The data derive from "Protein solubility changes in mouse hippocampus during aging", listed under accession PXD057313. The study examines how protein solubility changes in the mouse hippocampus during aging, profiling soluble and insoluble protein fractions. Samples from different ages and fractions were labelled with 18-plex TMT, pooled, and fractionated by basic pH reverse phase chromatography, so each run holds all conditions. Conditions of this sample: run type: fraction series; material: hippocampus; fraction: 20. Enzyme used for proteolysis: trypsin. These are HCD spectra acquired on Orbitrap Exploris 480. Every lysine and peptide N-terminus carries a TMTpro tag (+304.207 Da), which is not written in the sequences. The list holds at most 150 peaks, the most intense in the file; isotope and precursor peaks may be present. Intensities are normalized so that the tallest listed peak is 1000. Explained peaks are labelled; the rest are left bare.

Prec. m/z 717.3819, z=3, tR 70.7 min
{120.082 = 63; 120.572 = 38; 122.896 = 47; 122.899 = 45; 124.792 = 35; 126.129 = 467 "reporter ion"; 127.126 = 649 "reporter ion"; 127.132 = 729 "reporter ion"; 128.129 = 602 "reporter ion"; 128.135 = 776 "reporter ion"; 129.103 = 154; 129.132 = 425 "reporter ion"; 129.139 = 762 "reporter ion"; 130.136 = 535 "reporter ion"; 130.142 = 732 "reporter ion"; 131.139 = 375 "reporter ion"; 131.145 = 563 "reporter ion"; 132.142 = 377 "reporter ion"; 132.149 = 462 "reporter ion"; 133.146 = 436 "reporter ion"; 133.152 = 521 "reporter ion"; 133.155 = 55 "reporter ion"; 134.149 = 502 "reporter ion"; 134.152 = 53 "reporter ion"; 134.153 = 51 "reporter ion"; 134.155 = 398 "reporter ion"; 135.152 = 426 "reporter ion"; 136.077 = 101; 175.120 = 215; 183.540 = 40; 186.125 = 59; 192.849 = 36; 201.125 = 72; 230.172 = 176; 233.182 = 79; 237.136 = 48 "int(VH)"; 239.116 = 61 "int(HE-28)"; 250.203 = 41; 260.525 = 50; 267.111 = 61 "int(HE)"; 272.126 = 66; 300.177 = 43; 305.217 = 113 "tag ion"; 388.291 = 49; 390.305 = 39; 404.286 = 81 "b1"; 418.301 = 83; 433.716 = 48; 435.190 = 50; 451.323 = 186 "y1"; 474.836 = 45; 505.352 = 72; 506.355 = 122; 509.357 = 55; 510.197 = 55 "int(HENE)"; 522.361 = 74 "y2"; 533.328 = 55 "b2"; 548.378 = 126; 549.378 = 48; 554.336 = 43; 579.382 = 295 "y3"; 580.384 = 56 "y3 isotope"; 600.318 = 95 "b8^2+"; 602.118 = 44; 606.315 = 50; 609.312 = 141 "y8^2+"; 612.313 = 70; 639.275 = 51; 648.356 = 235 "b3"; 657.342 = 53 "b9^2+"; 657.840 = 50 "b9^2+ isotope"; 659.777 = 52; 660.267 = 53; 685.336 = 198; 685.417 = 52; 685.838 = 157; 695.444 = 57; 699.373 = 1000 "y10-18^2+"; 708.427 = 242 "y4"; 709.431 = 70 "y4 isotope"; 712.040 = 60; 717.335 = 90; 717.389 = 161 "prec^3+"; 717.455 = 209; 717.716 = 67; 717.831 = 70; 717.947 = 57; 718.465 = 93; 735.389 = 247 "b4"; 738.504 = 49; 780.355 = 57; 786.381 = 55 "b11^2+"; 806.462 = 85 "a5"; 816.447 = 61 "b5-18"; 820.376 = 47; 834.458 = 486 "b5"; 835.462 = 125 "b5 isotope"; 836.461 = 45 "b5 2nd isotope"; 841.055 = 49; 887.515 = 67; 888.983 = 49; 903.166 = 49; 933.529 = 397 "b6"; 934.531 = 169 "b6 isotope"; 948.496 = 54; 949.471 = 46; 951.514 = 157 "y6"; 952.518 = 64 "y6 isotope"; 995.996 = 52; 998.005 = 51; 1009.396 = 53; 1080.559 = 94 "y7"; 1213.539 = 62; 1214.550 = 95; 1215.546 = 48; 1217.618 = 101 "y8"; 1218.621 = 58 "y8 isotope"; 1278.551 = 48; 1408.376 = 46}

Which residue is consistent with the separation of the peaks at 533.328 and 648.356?
Delta = 115.028; match: aspartate (D) (residue mass 115.027).

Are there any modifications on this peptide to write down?
Modifications to report: none.

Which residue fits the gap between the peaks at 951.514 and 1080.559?
The step is 129.045; glutamate (E) has residue mass 129.043 and matches it.

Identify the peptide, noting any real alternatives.
VEDSVVHENEEGAK [very high]

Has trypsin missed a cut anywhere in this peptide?
Zero.

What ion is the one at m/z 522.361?
You are looking at y2 at m/z 522.361, which corresponds to the last 2 residues (AK), charge 1+.

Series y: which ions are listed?
y1, y2, y3, y4, y6, y7 and y8.